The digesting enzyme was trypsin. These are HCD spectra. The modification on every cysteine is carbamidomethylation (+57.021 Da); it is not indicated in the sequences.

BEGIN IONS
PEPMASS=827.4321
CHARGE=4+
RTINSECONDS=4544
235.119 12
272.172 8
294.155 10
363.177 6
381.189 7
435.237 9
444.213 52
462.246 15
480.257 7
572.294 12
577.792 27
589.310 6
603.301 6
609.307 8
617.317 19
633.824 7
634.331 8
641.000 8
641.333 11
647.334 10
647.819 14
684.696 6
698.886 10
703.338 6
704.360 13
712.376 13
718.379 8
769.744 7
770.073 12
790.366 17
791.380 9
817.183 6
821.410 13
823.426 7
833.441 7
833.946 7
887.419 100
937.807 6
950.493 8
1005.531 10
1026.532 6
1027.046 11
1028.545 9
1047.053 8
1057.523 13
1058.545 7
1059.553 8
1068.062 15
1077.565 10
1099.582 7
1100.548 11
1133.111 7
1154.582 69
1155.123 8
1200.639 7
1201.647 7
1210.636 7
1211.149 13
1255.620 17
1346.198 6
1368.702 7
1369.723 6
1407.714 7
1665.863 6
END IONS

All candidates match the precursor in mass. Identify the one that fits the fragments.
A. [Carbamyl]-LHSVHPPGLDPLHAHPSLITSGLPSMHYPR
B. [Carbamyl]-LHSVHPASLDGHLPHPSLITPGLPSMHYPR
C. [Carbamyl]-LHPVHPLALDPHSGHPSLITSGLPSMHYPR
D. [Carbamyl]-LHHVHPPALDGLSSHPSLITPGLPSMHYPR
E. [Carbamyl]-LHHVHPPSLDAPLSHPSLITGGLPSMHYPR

Candidate B. Matches among the b and y ions: 15 for A, 31 for B, 13 for C, 23 for D and 13 for E.

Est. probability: 99%
Ions assigned:
y2 +PR	272.172
y3 +Y	435.237
y4 +H	572.294
y5 +M	703.338
y5+++	235.119
y6 +S	790.366
y7 +P	887.419
y7++	444.213
y9 +GL	1057.523
y10 +P	1154.582
y10++	577.792
y11 +T	1255.620
y12 +I	1368.702
y15 +PSL	1665.863
y15++	833.441
y17++ +PH	950.493
b2 +[Carbamyl]-LH	294.155
b3 +S	381.189
b4 +V	480.257
b5 +H	617.317
b10	1100.548
b12++ +GH	647.819
b13 +L	1407.714
b13++	704.360
b15++ +PH	821.410
b17+++ +PS	609.307
b19++ +LI	1026.532
b19+++	684.696
b20+++ +T	718.379
b22+++ +PG	769.744
b23++ +L	1210.636
b3-H2O	363.177
b4-H2O	462.246
b20-H2O++	1068.062
b23-H2O++	1201.647
b22+++ isotope	770.073
y15++ isotope	833.946